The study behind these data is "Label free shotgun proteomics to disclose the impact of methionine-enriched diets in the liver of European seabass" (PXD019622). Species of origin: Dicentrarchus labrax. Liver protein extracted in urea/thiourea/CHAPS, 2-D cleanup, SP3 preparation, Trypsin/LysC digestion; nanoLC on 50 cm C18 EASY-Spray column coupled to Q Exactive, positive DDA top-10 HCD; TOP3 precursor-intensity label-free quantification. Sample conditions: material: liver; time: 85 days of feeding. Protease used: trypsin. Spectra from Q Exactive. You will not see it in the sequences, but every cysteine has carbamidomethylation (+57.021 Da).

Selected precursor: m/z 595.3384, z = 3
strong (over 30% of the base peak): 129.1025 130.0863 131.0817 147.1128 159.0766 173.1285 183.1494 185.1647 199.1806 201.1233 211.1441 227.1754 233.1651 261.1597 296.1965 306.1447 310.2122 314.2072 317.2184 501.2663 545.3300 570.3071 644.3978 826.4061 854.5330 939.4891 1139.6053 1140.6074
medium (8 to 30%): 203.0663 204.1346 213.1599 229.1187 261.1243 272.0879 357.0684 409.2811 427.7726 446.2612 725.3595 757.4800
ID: SAFLLLSLLTSHPEQK
Estimated confidence: confident, 99%
Elemental formula: C82H134N20O24; Precursor mass error: +3.0 ppm; Cleavages seen: 8 of 15; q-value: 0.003; Protein match: Hsp70-binding protein 1 (hspbp1, A0A8P4GGS0); Position in protein: 224-239; Species: Dicentrarchus labrax; Observed mass: 1782.993 Da
Identified fragments: [(129.1025, "y_1-H2O"), (130.0863, "y_1-NH3"), (131.0817, "a_2"), (147.1128, "y_1"), (159.0766, "b_2"), (296.1965, "internal-LLS-H2O"), (306.1447, "b_3"), (314.2072, "internal-LLS"), (501.2663, "y_4"), (570.3071, "y_10 2+"), (725.3595, "y_6"), (826.4061, "y_7"), (939.4891, "y_8"), (1139.6053, "y_10")]
Likely interfering peptide: VIDSSLSLDPLVVELGK, 3+, precursor 595.34. Ions: y_2 204.1346, b_2 213.1599, y_3 317.2184, y_4 446.2612, y_5 545.3300, y_6 644.3978, y_7 757.4800, y_8 854.5330, b_11 1140.6074